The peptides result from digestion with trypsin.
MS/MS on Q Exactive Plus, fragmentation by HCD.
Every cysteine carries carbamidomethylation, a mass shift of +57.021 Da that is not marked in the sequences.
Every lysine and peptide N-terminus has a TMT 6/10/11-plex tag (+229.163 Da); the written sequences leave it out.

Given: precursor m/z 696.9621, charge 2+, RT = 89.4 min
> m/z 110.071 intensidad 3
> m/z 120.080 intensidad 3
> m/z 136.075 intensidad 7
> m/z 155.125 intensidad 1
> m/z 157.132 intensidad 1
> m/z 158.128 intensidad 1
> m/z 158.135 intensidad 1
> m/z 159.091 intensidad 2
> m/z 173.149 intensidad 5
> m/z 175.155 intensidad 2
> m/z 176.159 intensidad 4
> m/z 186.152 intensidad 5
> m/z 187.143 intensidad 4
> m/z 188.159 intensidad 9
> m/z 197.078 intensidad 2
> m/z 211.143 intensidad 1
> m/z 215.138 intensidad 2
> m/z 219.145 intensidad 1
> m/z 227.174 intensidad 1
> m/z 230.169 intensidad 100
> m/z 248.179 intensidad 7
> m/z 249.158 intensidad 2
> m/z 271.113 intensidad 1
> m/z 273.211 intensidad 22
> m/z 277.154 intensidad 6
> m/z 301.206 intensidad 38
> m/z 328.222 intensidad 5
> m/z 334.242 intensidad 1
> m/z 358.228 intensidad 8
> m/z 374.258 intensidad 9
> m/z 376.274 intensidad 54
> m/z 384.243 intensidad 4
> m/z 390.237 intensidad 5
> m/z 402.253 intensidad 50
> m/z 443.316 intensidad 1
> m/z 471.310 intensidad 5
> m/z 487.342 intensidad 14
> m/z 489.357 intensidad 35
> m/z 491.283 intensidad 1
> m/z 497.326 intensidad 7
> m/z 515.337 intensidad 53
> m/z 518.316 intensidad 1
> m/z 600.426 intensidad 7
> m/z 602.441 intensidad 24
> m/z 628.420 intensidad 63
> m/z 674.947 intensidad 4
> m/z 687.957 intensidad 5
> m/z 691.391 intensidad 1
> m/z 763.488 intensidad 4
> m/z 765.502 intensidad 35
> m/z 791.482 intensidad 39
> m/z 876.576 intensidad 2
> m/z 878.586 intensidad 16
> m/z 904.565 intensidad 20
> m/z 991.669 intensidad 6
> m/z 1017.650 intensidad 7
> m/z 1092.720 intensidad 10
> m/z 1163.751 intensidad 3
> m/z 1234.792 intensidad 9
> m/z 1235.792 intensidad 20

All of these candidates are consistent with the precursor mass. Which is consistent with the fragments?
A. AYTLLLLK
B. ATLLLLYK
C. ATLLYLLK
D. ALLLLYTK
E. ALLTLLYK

C

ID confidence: 0.99
Peak assignments: 230.169 [whole tag], 628.420 [b(4)], 376.274 [y(1)], 515.337 [b(3)], 402.253 [b(2)], 791.482 [b(5)], 301.206 [b(1)], 765.502 [y(4)], 489.357 [y(2)], 602.441 [y(3)], 273.211 [a(1)], 904.565 [b(6)], 878.586 [y(5)], 487.342 [a(3)], 1092.720 [y(7)], 374.258 [a(2)], 136.075 [Y immonium], 497.326 [b(3)-H2O], 600.426 [a(4)], 1017.650 [b(7)], 991.669 [y(6)], 277.154 [LY internal], 687.957 [precursor-H2O^2+], 328.222 [TLL internal], 390.237 [LLY internal], 763.488 [a(5)], 187.143 [TL-CO internal], 384.243 [b(2)-H2O], 215.138 [TL internal], 876.576 [a(6)], 249.158 [LY-CO internal], 491.283 [TLLY internal], 227.174 [LL internal]